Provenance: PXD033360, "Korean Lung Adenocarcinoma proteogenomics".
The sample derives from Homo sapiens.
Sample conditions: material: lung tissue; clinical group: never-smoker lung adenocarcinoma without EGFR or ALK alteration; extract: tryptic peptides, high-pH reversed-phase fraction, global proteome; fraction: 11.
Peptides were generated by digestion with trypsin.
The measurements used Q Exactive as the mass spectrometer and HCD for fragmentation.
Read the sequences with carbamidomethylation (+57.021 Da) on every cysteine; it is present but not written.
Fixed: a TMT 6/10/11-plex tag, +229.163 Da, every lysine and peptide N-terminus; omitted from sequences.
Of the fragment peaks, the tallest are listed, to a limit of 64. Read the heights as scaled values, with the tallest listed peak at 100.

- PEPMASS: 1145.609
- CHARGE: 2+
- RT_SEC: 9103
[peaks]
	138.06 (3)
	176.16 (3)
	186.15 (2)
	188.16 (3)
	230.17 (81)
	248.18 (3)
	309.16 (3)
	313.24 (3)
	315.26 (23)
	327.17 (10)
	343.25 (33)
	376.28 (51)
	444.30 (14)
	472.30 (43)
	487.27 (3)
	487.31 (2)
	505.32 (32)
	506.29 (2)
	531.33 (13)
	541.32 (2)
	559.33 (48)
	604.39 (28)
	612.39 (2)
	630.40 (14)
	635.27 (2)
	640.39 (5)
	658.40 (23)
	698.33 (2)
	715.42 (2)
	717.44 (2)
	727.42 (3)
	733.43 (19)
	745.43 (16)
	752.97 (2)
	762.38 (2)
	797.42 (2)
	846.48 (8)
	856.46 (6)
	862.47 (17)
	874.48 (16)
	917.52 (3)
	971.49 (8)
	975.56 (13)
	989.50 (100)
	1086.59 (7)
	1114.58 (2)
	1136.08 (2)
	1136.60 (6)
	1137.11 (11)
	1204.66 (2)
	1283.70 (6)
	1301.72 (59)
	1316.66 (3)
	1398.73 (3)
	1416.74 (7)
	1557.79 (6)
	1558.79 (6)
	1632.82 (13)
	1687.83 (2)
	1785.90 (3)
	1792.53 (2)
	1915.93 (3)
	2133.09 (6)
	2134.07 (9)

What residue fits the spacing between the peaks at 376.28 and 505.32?
It works out to 129.04, which fits glutamate (E) (residue mass 129.04).

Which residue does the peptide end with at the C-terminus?
Lysine [K].

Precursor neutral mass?
It comes to 2289.203 Da, via (m/z − 1.00728) × 2.

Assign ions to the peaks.
376.28 -> y1, 505.32 -> y2, 604.39 -> y3, 733.43 -> y4, 862.47 -> y5, 975.56 -> y6, 1204.66 -> y8, 1301.72 -> y9, 1416.74 -> y10, 1632.82 -> y12, 343.25 -> b1, 472.30 -> b2, 559.33 -> b3, 658.40 -> b4, 745.43 -> b5, 874.48 -> b6, 989.50 -> b7, 1557.79 -> b12, 1785.90 -> b14, 487.31 -> y2-18, 715.42 -> y4-18, 1086.59 -> y7-17, 1283.70 -> y9-18, 1398.73 -> y10-18, 541.32 -> b3-18, 640.39 -> b4-18, 727.42 -> b5-18, 856.46 -> b6-18, 971.49 -> b7-18, 315.26 -> a1, 444.30 -> a2, 531.33 -> a3, 630.40 -> a4, 717.44 -> a5, 846.48 -> a6, 1136.60 -> precursor-18(2+), 309.16 -> internal PTQ-18, 327.17 -> internal PTQ, 698.33 -> internal PTQLEE, 230.17 -> cleaved tag, 1137.11 -> precursor-18(2+) iso1, 1558.79 -> b12 iso1

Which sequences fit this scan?
LESVSEDPTQLEEVEK
Est. probability: 99%

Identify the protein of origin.
N-terminal kinase-like protein (SCYL1, Q96KG9), residues 537 to 552.

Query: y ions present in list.
y1, y2, y3, y4, y5, y6, y8, y9, y10 and y12.

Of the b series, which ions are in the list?
b1, b2, b3, b4, b5, b6, b7, b12 and b14.

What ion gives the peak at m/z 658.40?
m/z 658.40 represents b4, namely the first 4 residues (LESV), charge 1+.